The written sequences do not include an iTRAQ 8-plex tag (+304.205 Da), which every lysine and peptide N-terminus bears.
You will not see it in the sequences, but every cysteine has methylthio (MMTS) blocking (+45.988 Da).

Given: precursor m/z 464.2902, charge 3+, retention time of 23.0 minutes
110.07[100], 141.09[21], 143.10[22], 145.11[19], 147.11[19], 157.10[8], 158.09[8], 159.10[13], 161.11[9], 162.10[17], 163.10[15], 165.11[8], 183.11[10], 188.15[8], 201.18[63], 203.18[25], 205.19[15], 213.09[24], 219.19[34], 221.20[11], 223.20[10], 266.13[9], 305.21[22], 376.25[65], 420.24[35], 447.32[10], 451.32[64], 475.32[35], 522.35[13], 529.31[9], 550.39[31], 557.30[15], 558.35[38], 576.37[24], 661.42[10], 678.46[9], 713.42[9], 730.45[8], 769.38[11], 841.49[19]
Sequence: AVTHQVK
Conf.: 99%
Modified residues: only the fixed ones
Calculated monoisotopic mass: 1389.8554 Da
Error: -4.7 ppm
Matched intensity: 43%
Backbone bonds with an ion: 6 of 6
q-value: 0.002
Protein: Zinc finger CCCH domain-containing protein 15 (ZC3H15, Q8WU90)
Protein positions: 45-51
Species: Homo sapiens
Order taken from the database: none
Annotated peaks: 451.32 (y1), 550.39 (y2), 376.25 (b1), 475.32 (b2), 576.37 (b3), 713.42 (b4), 661.42 (y3-NH3), 558.35 (b3-H2O), 447.32 (a2), 110.07 (immonium H)

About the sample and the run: Sample organism: Homo sapiens. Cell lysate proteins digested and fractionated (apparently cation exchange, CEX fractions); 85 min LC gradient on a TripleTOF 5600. The sample: strain: Calu-3; material: cells. The digestion used trypsin. The spectra were recorded on TripleTOF 5600.